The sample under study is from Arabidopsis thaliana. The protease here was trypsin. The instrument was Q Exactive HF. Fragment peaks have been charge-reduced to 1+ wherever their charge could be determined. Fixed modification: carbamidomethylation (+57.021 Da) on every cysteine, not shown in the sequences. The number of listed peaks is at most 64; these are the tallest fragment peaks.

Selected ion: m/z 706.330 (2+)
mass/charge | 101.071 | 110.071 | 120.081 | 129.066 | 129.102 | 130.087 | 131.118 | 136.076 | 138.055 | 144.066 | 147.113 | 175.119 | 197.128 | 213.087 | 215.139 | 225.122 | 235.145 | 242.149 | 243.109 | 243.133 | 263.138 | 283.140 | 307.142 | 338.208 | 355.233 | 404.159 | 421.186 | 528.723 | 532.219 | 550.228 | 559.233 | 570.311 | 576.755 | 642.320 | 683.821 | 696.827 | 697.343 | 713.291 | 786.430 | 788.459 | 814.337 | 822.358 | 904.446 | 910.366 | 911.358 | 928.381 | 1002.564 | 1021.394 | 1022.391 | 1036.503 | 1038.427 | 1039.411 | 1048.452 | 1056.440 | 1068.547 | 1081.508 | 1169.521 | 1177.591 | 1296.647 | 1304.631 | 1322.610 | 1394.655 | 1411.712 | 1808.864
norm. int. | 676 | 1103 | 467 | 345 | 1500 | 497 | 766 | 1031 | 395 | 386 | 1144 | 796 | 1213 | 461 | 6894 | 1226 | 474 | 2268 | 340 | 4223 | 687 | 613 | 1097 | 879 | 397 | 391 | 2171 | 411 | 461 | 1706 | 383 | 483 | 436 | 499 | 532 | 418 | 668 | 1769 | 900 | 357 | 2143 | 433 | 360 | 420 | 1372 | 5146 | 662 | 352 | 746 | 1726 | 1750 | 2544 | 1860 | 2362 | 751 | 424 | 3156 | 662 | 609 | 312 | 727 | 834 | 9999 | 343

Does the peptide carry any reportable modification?
Modifications to report: none.

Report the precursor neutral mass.
By the relation M = (m/z − 1.00728) × 2, M is 1410.645 Da.

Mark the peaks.
y1 +K: 147.113
y2 +C: 307.142
y3 +N: 421.186
y4 +E: 550.228
y5 +Y: 713.291
y6 +T: 814.337
y7 +N: 928.381
y8 +Q: 1056.440
y8^2+: 528.723
y9 +L: 1169.521
b2 +EI: 243.133
y1-H2O: 129.102
y1-NH3: 130.087
y3-NH3: 404.159
y4-H2O: 532.219
y7-H2O: 910.366
y7-NH3: 911.358
y8-H2O: 1038.427
y8-NH3: 1039.411
y9-NH3^2+: 576.755
b2-H2O: 225.122
b3-H2O: 338.208
a2: 215.139
int(LQ): 242.149
int(QN): 243.109
int(ILQ): 355.233
Imm-Q: 101.071
Imm-Y: 136.076

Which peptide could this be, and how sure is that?
EILQNTYENCK
Estimated confidence: 99%